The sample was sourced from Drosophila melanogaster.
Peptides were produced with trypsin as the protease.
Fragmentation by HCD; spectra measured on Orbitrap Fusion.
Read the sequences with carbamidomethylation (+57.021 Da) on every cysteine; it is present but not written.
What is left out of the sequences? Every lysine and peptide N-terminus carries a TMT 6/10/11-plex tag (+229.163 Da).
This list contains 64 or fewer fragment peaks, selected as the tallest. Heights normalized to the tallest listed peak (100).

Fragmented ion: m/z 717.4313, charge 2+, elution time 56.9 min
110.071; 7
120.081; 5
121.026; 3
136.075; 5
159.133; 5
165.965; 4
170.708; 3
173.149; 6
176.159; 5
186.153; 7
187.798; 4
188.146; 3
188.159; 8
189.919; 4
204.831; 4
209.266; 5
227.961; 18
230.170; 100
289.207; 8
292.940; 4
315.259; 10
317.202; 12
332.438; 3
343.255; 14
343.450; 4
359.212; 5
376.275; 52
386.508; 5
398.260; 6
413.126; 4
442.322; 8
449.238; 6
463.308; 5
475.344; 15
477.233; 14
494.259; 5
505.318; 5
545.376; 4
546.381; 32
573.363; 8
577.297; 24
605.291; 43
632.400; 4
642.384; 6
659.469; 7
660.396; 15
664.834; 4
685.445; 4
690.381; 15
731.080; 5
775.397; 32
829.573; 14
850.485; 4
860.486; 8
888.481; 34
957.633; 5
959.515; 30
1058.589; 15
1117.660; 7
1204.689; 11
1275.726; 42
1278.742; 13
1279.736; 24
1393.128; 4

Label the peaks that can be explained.
230.170 -> tag ion; 289.207 -> a1; 317.202 -> b1; 376.275 -> y1; 449.238 -> a2; 475.344 -> y2; 477.233 -> b2; 546.381 -> y3; 577.297 -> a3; 605.291 -> b3; 659.469 -> y4; 775.397 -> b5; 829.573 -> y6; 860.486 -> a6; 888.481 -> b6; 957.633 -> y7; 959.515 -> b7; 1058.589 -> b8; 1117.660 -> y8

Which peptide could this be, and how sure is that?
1. SCQIGLAVK [firm, 99%]

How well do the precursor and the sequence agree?
Theory gives m/z 717.4312; the error is then +0.2 ppm.

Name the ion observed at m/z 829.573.
Identity of m/z 829.573: y6 - the last 6 residues (IGLAVK), charge 1+.

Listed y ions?
y1, y2, y3, y4, y6, y7 and y8.

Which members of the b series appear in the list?
b1, b2, b3, b5, b6, b7 and b8.